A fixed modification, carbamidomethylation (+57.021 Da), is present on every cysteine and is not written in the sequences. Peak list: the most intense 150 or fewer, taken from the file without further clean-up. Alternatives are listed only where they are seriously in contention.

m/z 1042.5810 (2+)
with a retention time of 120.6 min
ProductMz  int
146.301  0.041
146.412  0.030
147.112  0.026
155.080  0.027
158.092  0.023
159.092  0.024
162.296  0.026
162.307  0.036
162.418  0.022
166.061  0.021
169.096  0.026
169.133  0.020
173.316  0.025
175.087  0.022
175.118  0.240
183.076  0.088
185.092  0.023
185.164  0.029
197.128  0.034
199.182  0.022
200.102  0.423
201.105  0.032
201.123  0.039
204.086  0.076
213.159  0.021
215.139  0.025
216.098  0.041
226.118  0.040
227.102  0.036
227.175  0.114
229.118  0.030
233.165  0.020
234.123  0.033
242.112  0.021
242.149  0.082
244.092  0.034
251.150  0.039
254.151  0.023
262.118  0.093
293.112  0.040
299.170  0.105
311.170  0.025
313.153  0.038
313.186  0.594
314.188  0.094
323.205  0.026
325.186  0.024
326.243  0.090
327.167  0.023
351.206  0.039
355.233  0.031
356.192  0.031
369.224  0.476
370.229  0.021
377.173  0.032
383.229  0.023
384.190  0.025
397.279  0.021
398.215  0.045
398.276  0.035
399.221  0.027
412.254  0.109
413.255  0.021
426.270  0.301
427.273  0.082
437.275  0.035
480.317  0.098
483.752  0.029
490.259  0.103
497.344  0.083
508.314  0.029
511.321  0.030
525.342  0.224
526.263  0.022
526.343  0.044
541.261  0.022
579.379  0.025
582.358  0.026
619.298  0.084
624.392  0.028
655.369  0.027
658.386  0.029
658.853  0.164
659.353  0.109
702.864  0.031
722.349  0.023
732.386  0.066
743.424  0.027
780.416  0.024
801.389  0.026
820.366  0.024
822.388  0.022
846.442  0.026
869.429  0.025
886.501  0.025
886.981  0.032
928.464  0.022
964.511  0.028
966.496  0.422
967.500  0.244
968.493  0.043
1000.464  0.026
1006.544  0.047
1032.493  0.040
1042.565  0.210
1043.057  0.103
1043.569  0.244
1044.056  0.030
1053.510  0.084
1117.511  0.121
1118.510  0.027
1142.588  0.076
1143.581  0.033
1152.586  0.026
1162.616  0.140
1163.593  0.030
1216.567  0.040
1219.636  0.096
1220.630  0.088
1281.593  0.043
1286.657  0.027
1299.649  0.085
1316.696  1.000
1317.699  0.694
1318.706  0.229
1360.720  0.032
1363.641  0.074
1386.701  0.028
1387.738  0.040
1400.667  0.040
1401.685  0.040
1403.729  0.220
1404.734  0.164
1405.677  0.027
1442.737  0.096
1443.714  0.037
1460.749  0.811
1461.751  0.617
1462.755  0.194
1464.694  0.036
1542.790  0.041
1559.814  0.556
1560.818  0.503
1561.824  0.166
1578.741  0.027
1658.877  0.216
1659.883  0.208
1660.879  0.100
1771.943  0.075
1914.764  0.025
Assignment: AQLLVVGSPGPVPHLELSDR
Estimated probability: 0.99
Lower-ranked matches: none found
Modified residues: none | Monoisotopic mass: 2083.1426 Da | Precursor error: +2.3 ppm | Bonds covered: 15 of 19 | From protein: Neural cell adhesion molecule L1 (L1cam, P11627) | Location: 603-622 | Order taken from the database: A1-Q2, P11-V12, P13-H14, S18-D19
Assignments: {"155.080": "internal PG", "158.092": "y_1-NH3", "169.133": "internal PV-CO", "175.118": "y_1", "183.076": "b_2-NH3", "185.092": "internal SP", "185.164": "internal LV-CO", "197.128": "internal PV", "200.102": "b_2", "201.105": "b_2 M+1", "201.123": "internal LS", "213.159": "internal LV", "227.175": "internal LL", "242.112": "internal GSP", "242.149": "internal QL", "251.150": "internal HL", "254.151": "internal GPV", "313.186": "b_3", "314.188": "b_3 M+1", "326.243": "internal LLV", "355.233": "internal QLL", "377.173": "y_3", "398.276": "a_4", "426.270": "b_4", "427.273": "b_4 M+1", "490.259": "y_4", "497.344": "a_5", "508.314": "b_5-NH3", "525.342": "b_5", "526.343": "b_5 M+1", "619.298": "y_5", "658.853": "y_12++", "659.353": "y_12++ M+1", "732.386": "y_6", "780.416": "y_15++", "966.496": "y_8", "967.500": "y_8 M+1", "1162.616": "y_10", "1219.636": "y_11", "1220.630": "y_11 M+1", "1316.696": "y_12", "1317.699": "y_12 M+1", "1318.706": "y_12 M+2", "1386.701": "y_13-NH3", "1403.729": "y_13", "1404.734": "y_13 M+1", "1442.737": "y_14-H2O", "1443.714": "y_14-NH3", "1460.749": "y_14", "1461.751": "y_14 M+1", "1462.755": "y_14 M+2", "1542.790": "y_15-NH3", "1559.814": "y_15", "1560.818": "y_15 M+1", "1561.824": "y_15 M+2", "1658.877": "y_16", "1659.883": "y_16 M+1", "1660.879": "y_16 M+2"}

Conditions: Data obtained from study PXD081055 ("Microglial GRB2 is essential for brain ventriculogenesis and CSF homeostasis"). Taxon: Mus musculus. Digestion was done with trypsin. Acquisition: HCD on Q Exactive Plus.